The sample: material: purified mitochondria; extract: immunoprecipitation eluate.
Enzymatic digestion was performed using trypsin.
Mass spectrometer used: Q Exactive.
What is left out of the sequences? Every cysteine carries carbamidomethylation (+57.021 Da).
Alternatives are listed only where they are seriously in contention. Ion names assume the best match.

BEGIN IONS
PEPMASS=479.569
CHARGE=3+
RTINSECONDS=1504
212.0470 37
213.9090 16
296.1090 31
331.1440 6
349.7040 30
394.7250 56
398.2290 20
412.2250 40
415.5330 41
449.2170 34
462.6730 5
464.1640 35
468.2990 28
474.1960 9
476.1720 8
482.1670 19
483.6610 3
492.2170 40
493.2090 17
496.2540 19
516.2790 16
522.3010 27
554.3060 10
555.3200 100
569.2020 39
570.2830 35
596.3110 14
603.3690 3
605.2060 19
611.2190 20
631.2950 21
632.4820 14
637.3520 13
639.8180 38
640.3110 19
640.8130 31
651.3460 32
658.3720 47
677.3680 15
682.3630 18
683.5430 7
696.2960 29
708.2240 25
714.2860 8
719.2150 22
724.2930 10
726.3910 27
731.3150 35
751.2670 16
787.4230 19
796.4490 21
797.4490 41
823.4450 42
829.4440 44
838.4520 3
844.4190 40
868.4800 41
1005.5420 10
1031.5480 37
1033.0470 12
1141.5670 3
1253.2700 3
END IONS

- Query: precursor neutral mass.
  1435.685 Da. Working: subtract the proton mass 1.00728 from the m/z, then multiply by 3.

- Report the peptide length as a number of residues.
  Residue count: 13.

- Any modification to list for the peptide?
  No modification to report.

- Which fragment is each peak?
  468.2990 = y4; 482.1670 = internal-ASCY; 516.2790 = y9(2+); 555.3200 = y5; 569.2020 = b5; 631.2950 = y11-NH3(2+); 639.8180 = y11(2+); 751.2670 = b7-H2O; 797.4490 = y7; 868.4800 = y8; 1031.5480 = y9

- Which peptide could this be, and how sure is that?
  SASCYAELSAIHK
Reliability: high, 99%